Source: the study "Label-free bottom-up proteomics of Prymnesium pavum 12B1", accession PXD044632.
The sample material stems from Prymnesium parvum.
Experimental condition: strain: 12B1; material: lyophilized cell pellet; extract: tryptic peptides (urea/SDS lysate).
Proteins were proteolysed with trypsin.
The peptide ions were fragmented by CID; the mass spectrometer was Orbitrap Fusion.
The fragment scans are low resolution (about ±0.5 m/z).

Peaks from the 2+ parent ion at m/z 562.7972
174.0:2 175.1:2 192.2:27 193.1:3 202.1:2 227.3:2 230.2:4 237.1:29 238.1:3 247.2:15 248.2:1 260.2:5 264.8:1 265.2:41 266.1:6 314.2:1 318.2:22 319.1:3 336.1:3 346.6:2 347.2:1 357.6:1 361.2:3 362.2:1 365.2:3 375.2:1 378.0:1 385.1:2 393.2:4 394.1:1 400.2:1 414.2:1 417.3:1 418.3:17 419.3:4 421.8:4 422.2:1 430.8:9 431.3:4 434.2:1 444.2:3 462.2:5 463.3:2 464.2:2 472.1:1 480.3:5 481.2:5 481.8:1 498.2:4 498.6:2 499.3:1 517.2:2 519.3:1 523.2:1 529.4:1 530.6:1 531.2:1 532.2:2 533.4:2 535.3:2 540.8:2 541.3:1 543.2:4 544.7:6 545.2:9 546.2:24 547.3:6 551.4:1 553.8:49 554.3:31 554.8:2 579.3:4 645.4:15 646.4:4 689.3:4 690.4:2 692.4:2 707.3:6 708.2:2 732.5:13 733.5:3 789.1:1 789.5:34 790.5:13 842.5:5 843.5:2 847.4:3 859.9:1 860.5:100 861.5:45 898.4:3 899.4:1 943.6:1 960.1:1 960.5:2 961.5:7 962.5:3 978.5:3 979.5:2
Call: YTAGSVQGTIK - confident, 99%
Modified residues: none
Calculated mass: 1123.5873 Da
Precursor error: -6.7 ppm
Share of listed intensity explained: 71%
Cleavages seen: 9 of 10
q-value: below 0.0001
From protein: Methenyltetrahydrofolate cyclohydrolase (AB1Y20_004693, A0AB34IZI8)
Protein's organism: Prymnesium parvum
Measured neutral mass: 1123.580 Da
Order taken from the database: Y1-T2
Fragment ions: [(260.2, "y2"), (361.2, "y3"), (418.3, "y4"), (546.2, "y5"), (645.4, "y6"), (732.5, "y7"), (789.5, "y8"), (860.5, "y9"), (430.8, "y9^2+"), (265.2, "b2"), (393.2, "b4"), (480.3, "b5"), (579.3, "b6"), (707.3, "b7"), (978.5, "b10"), (842.5, "y9-H2O"), (247.2, "b2-H2O"), (318.2, "b3-H2O"), (462.2, "b5-H2O"), (689.3, "b7-H2O"), (847.4, "b9-H2O"), (237.1, "a2"), (365.2, "a4"), (553.8, "p-H2O^2+"), (394.1, "b4 M+1"), (419.3, "y4 M+1"), (547.3, "y5 M+1"), (646.4, "y6 M+1"), (708.2, "b7 M+1"), (733.5, "y7 M+1"), (790.5, "y8 M+1"), (861.5, "y9 M+1"), (979.5, "b10 M+1")]